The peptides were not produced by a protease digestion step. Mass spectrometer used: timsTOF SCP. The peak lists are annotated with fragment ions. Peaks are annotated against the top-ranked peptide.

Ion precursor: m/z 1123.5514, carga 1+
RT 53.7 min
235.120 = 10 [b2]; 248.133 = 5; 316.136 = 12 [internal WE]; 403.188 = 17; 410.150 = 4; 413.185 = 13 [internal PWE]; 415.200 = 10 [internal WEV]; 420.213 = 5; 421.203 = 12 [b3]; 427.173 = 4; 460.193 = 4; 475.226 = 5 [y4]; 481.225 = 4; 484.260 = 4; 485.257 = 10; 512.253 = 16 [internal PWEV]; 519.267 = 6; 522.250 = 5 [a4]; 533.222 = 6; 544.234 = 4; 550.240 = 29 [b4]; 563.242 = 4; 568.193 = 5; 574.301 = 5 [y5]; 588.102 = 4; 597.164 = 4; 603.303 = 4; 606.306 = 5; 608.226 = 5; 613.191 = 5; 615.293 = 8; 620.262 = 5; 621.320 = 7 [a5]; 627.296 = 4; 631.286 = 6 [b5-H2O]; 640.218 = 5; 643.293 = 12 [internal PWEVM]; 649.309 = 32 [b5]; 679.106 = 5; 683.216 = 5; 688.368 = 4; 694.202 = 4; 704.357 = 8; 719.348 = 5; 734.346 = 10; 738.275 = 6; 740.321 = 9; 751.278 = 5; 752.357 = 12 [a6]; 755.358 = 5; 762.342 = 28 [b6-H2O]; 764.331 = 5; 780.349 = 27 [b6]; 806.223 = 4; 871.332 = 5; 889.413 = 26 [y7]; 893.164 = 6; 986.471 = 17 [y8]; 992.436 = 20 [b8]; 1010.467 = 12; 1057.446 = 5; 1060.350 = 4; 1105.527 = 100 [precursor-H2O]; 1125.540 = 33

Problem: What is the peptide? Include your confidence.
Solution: HPWEVMPDL
Confidence in the match: 0.90

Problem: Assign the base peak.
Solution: The peak at m/z 1105.527 comes from precursor-H2O, that is, the whole peptide after loss of water.

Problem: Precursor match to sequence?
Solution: With a calculated m/z of 1123.5241, the error comes to +24.3 ppm.

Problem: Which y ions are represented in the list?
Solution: y4, y5, y7 and y8.